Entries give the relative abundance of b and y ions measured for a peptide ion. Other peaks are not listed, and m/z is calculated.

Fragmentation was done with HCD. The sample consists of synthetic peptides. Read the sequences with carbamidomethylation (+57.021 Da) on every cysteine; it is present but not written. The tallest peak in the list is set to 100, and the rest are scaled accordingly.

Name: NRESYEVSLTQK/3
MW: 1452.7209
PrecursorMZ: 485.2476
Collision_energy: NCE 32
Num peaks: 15
147.113 11 y1
271.151 4 b2
275.171 12 y2
376.219 40 y3
390.170 2 b6^2+
400.194 8 b3
483.220 1 b8^2+
487.226 43 b4
489.303 18 y4
576.335 75 y5
650.289 54 b5
675.404 32 y6
779.332 100 b6
804.446 7 y7
878.400 7 b7

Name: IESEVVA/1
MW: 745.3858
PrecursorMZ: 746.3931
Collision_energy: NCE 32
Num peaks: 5
189.123 14 y2
243.134 100 b2
330.166 41 b3
459.209 74 b4
558.277 34 b5

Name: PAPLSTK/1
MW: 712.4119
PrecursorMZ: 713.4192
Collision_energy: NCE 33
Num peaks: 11
147.113 4 y1
169.097 13 b2
248.160 5 y2
266.150 12 b3
335.193 27 y3
379.234 11 b4
448.277 7 y4
466.266 7 b5
545.329 100 y5
567.314 2 b6
616.366 14 y6

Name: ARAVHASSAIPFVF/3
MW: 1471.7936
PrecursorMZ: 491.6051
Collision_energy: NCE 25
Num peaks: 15
166.086 42 y1
265.155 13 y2
347.193 1 b7^2+
390.709 4 b8^2+
412.223 4 y3
426.228 39 b9^2+
482.770 100 b10^2+
509.276 4 y4
531.296 44 b11^2+
535.310 1 b5
604.830 49 b12^2+
654.365 9 b13^2+
851.448 4 b9
964.532 22 b10
1208.653 1 b12